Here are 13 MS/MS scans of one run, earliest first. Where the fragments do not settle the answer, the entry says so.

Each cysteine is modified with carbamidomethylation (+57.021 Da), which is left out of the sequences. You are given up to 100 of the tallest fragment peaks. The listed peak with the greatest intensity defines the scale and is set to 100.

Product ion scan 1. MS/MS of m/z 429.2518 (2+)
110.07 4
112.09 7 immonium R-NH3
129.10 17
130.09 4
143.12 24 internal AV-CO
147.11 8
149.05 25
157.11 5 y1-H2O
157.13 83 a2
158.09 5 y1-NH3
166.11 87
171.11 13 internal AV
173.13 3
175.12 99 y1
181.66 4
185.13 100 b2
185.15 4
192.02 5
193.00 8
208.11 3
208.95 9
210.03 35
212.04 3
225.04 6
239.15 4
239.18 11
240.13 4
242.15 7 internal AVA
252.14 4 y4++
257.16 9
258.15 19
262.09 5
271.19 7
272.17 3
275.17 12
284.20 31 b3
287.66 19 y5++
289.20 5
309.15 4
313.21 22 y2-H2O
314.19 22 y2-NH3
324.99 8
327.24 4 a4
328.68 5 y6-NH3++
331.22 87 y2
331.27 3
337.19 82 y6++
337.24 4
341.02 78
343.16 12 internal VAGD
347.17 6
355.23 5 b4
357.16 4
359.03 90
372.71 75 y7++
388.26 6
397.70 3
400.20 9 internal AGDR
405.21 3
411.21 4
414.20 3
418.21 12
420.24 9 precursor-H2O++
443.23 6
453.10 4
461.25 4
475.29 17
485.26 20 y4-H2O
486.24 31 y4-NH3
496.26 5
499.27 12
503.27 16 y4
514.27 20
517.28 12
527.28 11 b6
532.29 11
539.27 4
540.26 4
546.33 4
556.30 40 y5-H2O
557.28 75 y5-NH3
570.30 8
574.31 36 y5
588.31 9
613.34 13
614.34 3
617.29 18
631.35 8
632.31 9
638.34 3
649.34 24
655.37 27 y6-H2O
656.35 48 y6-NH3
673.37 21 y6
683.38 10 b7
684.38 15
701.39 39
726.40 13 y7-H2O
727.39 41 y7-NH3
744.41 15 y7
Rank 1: LAVAGDRR (secure, 99%)
Explained intensity: 59%
Source protein: HTH-type transcriptional regulator MmpR5 (mmpR5, I6Y8F7)

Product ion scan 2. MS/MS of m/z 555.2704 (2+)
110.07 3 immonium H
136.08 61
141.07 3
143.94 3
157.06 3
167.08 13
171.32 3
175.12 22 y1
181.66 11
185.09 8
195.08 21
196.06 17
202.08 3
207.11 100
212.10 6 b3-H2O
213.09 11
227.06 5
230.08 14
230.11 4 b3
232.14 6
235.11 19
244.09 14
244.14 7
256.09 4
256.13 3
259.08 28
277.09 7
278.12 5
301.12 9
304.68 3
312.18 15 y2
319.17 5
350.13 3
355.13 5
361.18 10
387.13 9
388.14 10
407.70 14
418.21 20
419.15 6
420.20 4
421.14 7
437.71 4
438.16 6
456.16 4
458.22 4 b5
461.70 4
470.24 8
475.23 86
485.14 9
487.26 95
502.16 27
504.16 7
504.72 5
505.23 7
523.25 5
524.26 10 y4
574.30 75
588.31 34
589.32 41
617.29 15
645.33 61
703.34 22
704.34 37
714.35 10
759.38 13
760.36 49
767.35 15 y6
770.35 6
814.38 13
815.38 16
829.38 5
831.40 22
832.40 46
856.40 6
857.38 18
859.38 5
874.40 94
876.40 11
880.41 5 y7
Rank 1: GATIDQPDHR (probable, 90%)
Explained intensity: 6%
Source protein: Uncharacterized protein Rv0569 (Rv0569, P9WM83)
Probable second peptide in the scan: EM(+15.99)QDLGGGER, charge 2, m/z 554.24; its peaks: b2 (277.09) | y3 (361.18) | y4 (418.21) | y5 (475.23) | y6 (588.31) | y7 (703.34) | y8 (831.40)

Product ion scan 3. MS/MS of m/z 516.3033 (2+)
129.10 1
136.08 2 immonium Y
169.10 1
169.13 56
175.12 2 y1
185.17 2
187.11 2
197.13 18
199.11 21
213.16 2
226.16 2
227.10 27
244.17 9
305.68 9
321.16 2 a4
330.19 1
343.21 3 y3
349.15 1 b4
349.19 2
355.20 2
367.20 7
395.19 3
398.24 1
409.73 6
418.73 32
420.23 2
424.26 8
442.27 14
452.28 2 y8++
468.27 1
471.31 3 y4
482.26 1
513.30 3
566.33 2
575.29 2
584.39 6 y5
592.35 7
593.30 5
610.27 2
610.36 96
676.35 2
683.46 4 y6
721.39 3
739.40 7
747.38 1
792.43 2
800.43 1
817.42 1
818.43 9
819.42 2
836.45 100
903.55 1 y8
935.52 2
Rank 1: GAGYVLKPAR (probable, 90%)
Explained intensity: 5%
Source protein: Probable transcriptional regulatory protein TcrX (tcrX, O69730)

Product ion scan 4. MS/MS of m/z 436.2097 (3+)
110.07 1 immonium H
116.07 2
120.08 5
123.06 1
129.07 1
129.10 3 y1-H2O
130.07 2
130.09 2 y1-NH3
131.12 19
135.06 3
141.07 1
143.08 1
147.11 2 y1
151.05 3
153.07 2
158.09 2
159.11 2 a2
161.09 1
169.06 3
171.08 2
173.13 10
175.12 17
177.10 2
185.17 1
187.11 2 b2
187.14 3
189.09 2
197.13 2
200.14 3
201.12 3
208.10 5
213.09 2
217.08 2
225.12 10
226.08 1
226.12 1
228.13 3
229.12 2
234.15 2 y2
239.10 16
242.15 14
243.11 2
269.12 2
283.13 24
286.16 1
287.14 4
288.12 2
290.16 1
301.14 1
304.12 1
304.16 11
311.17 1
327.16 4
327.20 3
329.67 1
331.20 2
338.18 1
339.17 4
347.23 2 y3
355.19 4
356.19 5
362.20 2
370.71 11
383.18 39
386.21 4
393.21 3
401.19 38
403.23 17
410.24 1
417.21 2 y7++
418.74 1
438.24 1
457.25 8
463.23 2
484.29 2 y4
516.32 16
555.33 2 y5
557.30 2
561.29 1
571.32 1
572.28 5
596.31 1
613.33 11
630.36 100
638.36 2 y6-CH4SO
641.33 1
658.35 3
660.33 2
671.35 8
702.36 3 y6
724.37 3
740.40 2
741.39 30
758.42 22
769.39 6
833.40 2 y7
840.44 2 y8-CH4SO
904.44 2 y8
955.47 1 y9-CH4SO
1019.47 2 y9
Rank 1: VSTDAMM(+15.99)AHLSK (probable, 85%)
Explained intensity: 6%
Source protein: Probable lipoprotein aminopeptidase LpqL (lpqL, P96264)

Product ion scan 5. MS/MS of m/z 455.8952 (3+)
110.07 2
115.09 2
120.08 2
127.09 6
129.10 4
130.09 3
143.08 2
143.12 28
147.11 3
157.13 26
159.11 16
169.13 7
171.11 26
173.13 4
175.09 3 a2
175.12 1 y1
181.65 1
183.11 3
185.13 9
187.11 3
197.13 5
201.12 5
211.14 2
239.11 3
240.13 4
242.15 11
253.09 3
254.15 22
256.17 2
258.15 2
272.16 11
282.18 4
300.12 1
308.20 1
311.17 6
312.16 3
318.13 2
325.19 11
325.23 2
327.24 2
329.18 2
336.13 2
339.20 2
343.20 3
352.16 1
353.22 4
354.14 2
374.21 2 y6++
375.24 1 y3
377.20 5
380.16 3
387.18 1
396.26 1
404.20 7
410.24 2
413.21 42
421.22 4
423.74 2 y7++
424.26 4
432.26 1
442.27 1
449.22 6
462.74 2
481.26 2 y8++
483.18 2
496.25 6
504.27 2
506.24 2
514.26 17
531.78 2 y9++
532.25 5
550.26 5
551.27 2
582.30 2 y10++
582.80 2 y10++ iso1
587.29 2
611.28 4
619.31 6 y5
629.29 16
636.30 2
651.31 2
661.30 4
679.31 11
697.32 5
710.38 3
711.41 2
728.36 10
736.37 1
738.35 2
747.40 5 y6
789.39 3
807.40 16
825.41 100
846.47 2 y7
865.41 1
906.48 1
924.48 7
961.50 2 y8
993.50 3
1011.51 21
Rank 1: AMTTDVKDELSR (probable, 90%)
Explained intensity: 5%
Source protein: Probable cell division protein WhiA (whiA, P9WF45)
Probable second peptide in the scan: VAAISVPVDHTEK, charge 3, m/z 455.92; its peaks: y1 (147.11) | b2 (171.11) | b3 (242.15) | y3 (377.20) | y4 (514.26) | y5 (629.29) | y6 (728.36) | y7 (825.41) | y8 (924.48) | y9 (1011.51)

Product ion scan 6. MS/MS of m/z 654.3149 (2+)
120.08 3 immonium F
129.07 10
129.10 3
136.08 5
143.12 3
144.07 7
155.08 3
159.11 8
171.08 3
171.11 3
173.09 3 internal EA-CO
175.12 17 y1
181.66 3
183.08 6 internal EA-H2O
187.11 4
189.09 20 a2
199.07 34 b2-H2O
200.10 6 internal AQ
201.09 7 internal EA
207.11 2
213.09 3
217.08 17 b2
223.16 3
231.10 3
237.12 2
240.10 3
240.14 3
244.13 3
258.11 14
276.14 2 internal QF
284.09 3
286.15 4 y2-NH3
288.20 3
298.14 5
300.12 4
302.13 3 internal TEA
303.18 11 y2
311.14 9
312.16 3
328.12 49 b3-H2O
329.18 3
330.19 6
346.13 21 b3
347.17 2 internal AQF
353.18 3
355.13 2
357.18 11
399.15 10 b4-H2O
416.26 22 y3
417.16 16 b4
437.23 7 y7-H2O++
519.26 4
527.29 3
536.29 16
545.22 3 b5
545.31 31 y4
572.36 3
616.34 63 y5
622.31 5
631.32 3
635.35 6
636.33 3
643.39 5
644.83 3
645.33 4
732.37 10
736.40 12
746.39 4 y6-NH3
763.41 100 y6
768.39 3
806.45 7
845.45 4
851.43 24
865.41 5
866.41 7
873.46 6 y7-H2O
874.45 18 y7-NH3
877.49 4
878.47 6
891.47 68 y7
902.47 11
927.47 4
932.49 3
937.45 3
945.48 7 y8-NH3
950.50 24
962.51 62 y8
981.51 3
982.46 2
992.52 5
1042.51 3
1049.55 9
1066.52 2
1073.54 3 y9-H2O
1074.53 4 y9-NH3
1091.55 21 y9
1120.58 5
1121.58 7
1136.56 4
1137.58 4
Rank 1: DTEAQFAELQR (secure, 99%)
Explained intensity: 64%
Source protein: Uncharacterized protein Rv1260 (Rv1260, P9WM51)

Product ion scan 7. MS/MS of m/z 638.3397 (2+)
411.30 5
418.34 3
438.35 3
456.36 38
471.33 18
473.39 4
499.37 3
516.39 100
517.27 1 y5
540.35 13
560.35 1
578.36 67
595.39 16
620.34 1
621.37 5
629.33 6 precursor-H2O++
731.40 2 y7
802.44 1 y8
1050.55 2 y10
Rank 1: QPFTATITGSPR (probable, 90%)
Explained intensity: 4%
Source protein: 5-methyltetrahydropteroyltriglutamate--homocysteine methyltransferase (metE, P9WK07)

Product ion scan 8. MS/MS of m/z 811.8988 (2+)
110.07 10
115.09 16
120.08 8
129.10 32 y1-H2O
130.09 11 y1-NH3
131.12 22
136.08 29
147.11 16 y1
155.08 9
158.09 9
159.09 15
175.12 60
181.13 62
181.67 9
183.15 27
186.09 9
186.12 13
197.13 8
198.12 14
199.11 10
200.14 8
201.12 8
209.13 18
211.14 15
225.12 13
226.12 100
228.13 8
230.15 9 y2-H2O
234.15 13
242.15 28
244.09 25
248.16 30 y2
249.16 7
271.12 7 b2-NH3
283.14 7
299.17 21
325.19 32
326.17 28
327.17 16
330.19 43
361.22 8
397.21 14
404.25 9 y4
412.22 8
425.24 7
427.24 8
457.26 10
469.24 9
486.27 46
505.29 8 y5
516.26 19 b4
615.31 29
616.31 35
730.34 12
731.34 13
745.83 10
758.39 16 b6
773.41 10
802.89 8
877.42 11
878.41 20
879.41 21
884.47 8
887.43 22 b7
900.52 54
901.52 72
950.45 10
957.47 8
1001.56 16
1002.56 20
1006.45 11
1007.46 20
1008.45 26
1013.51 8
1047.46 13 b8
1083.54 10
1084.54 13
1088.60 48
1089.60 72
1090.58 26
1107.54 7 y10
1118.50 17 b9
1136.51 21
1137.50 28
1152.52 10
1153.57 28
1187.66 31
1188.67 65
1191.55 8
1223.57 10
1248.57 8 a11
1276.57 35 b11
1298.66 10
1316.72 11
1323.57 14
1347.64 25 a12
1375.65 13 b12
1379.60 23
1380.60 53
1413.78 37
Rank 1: MRLDLEECATGVTK (probable, 90%)
Explained intensity: 14%
Source protein: Chaperone protein DnaJ 2 (dnaJ2, P9WNV7)
Probable second peptide in the scan: IQGWEEFDEPVDR, charge 2, m/z 810.37; its peaks: y1 (175.12) | b2 (242.15) | b3 (299.17) | y4 (486.27) | y5 (615.31) | y6 (730.34) | y8 (1006.45)

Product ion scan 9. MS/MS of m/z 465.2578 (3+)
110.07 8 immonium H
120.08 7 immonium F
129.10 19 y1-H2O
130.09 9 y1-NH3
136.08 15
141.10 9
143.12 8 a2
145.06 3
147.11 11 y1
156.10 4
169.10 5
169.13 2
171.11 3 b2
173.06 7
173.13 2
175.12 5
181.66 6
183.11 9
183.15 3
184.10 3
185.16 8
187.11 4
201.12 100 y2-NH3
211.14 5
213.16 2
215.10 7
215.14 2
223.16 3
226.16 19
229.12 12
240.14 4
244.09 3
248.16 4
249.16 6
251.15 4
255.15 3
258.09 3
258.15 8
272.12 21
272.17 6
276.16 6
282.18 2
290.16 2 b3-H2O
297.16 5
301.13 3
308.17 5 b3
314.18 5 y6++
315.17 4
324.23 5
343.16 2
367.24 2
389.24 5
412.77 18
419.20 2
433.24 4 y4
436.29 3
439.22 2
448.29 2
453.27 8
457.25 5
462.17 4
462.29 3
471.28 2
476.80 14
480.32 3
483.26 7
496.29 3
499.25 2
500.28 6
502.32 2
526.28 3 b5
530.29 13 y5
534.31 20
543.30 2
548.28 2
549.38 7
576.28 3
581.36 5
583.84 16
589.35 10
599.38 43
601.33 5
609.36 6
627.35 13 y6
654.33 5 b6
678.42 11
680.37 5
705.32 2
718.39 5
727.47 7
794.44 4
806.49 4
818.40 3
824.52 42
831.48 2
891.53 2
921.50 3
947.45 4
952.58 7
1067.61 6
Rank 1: GLHFAQLPPSQAK (secure, 99%)
Explained intensity: 28%
Source protein: dTDP-4-dehydrorhamnose 3,5-epimerase (rmlC, P9WH11)
Probable second peptide in the scan: DLVDGAPKPLLEK, charge 3, m/z 465.60; its peaks: b2 (229.12) | y2 (276.16) | y3 (389.24) | y4 (502.32) | y5 (599.38) | y6 (727.47) | y7 (824.52) | y9 (952.58) | y10 (1067.61)

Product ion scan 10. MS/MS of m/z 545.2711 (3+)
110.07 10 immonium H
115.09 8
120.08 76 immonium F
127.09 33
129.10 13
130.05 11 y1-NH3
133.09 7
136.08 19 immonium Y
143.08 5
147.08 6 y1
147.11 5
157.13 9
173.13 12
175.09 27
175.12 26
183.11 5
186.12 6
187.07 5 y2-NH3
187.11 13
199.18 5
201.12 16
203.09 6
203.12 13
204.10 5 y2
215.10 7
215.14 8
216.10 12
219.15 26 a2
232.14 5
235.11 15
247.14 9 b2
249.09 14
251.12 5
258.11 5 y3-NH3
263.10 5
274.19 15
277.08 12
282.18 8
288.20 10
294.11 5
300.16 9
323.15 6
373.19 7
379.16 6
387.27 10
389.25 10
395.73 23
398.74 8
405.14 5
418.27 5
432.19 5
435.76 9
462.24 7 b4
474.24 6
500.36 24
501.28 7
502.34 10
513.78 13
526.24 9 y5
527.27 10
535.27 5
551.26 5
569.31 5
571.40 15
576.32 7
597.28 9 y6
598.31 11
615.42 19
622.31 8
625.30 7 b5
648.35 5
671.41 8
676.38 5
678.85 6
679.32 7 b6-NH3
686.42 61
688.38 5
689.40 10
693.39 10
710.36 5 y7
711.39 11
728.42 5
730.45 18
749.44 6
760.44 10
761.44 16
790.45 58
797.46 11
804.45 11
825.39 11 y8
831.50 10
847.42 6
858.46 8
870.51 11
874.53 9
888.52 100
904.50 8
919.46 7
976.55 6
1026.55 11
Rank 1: FVSQYAIDLAHNAGQ (secure, 99%)
Explained intensity: 18%
Source protein: Glucanase (celA1, Q79G13)
Probable second peptide in the scan: AMGTDLLTIR, charge 2, m/z 545.80; its peaks: y1 (175.12) | b2 (203.09) | y2 (288.20) | y3 (389.25) | y4 (502.34) | y5 (615.42) | y6 (730.45) | y7 (831.50) | y8 (888.52)

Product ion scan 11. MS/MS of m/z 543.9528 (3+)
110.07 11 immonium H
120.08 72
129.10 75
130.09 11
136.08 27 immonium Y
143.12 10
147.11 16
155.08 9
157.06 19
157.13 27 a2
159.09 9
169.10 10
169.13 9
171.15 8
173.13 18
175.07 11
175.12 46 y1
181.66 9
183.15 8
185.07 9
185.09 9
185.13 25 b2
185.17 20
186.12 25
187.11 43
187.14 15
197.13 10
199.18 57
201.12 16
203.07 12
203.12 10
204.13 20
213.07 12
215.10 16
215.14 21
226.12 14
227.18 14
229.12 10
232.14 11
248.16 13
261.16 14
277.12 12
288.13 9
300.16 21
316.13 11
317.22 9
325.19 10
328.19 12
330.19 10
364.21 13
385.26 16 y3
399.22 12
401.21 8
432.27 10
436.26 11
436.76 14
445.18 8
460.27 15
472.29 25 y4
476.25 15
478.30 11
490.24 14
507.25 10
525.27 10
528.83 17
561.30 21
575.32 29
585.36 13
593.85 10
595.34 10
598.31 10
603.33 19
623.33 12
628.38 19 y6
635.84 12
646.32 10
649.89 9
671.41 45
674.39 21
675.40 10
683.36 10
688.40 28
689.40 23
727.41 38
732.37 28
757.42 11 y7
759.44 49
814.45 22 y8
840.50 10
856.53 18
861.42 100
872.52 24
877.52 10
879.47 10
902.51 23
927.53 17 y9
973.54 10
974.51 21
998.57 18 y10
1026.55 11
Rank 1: IAM(+15.99)YHALGEGVSPIR (probable, 90%)
Explained intensity: 14%
Source protein: NAD(P)H dehydrogenase (quinone) (lpdA, P9WHH7)
Probable second peptide in the scan: LIEELWER, charge 2, m/z 544.29; its peaks: b2 (227.18) | y3 (490.24) | y4 (603.33) | y5 (732.37) | y6 (861.42)

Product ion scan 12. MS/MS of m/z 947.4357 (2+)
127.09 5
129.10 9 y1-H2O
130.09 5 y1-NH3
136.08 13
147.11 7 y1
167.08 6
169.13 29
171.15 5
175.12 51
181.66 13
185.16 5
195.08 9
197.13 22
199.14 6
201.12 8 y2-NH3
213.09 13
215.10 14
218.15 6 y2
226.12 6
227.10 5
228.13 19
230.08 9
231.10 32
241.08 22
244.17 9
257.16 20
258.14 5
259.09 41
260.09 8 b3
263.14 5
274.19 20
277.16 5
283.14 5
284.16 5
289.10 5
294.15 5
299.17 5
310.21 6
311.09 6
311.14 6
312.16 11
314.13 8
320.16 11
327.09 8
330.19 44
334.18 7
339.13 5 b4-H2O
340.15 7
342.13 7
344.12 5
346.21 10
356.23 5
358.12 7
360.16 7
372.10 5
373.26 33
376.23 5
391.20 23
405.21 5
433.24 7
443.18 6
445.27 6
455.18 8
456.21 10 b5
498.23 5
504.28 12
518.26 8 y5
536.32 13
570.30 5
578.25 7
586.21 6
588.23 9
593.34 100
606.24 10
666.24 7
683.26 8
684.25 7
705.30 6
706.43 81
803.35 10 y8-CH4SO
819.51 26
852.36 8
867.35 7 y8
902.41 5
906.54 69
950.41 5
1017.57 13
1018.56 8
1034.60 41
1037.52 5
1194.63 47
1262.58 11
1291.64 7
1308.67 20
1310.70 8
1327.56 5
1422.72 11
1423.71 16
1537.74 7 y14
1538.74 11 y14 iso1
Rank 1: DGSPVIMDLVSM(+15.99)DNADAK (favoured, 70%); DGSPVIM(+15.99)DLVSMDNADAK (outside chance, 20%)
The peaks do not settle the modification site.
Source protein: Cell division protein SepF (sepF, P9WGJ5)

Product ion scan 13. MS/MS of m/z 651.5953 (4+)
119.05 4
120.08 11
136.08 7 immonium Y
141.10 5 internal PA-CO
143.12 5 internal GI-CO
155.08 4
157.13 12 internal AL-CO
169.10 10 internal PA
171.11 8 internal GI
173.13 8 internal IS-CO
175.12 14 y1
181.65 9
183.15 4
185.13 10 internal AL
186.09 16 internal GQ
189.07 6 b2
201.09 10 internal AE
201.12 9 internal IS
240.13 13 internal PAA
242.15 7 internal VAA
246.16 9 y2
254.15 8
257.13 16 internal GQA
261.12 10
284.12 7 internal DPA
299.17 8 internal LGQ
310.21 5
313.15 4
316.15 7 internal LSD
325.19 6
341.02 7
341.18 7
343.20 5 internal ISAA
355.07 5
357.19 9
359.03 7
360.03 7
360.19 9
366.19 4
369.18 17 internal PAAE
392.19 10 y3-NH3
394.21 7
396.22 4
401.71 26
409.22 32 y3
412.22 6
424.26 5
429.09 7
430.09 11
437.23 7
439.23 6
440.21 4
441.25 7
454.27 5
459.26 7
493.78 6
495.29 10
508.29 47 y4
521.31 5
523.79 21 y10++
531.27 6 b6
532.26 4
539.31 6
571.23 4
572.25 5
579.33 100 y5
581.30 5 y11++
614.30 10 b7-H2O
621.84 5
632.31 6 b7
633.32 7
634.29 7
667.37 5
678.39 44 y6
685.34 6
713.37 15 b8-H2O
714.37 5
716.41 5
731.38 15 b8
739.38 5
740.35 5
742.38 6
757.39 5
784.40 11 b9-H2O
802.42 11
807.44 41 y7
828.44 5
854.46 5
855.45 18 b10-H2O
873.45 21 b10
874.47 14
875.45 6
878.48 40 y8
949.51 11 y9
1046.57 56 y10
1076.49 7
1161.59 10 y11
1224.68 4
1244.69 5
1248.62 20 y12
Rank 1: MGISAATVAALGQALSDPAAEVAVYAR (secure, 99%)
Explained intensity: 66%
Source protein: ESX-5 secretion-associated protein EspG5 (espG5, O53943)

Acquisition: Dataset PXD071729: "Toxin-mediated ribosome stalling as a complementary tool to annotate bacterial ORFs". This sample is of Mycobacterium tuberculosis H37Rv origin. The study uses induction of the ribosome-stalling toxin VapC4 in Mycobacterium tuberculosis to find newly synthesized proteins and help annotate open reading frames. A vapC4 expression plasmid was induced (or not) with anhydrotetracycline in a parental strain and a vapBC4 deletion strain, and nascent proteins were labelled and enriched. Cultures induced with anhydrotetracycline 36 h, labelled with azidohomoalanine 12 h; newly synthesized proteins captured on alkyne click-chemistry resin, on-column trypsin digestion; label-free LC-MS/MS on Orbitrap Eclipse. The peptides result from digestion with trypsin. Acquired on Orbitrap Eclipse.